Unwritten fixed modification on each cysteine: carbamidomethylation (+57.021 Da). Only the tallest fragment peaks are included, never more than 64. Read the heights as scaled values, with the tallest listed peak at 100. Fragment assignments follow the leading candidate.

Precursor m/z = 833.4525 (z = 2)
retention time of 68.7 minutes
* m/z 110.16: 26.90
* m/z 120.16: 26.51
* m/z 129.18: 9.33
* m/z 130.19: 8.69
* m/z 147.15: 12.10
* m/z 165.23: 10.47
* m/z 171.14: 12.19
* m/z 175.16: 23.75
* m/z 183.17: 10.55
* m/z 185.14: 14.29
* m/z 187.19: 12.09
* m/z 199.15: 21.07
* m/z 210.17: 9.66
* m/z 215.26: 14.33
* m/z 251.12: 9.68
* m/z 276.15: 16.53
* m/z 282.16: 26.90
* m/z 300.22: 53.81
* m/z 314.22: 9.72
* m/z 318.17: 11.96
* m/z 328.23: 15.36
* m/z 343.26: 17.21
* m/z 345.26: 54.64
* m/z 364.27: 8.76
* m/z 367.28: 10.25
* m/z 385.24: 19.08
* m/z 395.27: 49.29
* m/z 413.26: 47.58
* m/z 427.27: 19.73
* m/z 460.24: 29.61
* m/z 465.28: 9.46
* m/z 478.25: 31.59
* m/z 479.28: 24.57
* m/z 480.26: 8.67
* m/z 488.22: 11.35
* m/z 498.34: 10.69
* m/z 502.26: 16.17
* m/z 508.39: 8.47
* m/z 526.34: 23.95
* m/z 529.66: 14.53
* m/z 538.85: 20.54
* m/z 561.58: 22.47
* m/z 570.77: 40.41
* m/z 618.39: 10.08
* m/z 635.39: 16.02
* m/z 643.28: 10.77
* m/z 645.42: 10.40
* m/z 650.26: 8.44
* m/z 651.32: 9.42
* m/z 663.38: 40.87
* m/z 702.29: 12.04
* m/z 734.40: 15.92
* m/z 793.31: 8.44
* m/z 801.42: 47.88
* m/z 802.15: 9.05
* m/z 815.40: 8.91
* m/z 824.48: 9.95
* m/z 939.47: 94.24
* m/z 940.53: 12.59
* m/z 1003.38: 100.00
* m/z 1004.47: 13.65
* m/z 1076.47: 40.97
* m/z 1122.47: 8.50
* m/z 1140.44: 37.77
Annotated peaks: 110.16 imm(H), 171.14 a2, 175.16 y1, 199.15 b2, 282.16 b3-H2O, 300.22 b3, 328.23 y3-NH3, 345.26 y3, 385.24 a4, 395.27 b4-H2O, 413.26 b4, 460.24 y4, 498.34 a5, 502.26 y9(2+), 508.39 b5-H2O, 526.34 b5, 570.77 y10(2+), 635.39 a6, 645.42 b6-H2O, 663.38 b6, 734.40 y13(2+), 793.31 y7, 824.48 precursor-H2O(2+), 1003.38 y9, 1004.47 y9 isotope, 1140.44 y10
Top hit: VVTLIHPIAM(ox)DDGLR (prob. 0.99)
Formula: C73H124N20O22S | Explained intensity: 53% | Backbone bonds with an ion: 9 of 14 | Peptide ends: one end was not made by the enzyme

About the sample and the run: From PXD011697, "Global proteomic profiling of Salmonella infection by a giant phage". Origin (species): Salmonella phage SPN3US. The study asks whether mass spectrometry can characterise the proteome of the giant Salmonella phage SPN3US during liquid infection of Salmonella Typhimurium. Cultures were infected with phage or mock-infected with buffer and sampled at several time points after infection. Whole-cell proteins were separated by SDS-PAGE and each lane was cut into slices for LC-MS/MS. Proteins were digested with trypsin. What were the spectra measured on? Orbitrap Fusion Lumos. MS2 resolution: low (0.5 m/z tolerance).